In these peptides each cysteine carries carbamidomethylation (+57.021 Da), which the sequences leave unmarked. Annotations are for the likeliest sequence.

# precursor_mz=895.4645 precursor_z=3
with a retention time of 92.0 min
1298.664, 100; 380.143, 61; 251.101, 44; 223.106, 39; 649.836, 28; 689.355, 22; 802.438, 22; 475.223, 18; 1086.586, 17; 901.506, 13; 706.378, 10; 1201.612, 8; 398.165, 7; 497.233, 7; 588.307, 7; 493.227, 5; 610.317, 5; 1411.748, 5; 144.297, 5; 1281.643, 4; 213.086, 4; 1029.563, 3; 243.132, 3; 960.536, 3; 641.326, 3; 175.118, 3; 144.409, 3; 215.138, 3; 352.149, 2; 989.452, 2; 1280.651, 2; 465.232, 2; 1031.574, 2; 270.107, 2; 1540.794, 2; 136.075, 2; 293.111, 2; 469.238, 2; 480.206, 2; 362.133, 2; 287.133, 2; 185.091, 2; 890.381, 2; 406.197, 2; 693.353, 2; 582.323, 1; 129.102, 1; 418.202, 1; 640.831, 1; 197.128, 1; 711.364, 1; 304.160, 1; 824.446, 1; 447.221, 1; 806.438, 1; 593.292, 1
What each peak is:
y8: 960.54
y9: 1031.57
b2: 185.09
y1-H2O: 129.10
Peptide: PSKPTEEIQAVDTQEAPEIFLDVK, 0.60

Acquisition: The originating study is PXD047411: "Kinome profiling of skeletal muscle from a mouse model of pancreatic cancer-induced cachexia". Origin (species): Mus musculus. The study examines how pancreatic cancer-induced cachexia changes the active kinome of skeletal muscle. Mice received orthotopic pancreatic cancer cells or a sham surgery. Quadriceps muscle was collected when tumour-bearing mice showed cachexia and was profiled by kinase inhibitor bead enrichment and LC-MS/MS. The sample: strain: C57BL/6J; material: quadriceps muscle; extract: multiplexed kinase inhibitor bead enrichment. Proteins were digested with trypsin. MS2 spectra: HCD, acquired on Q Exactive HF.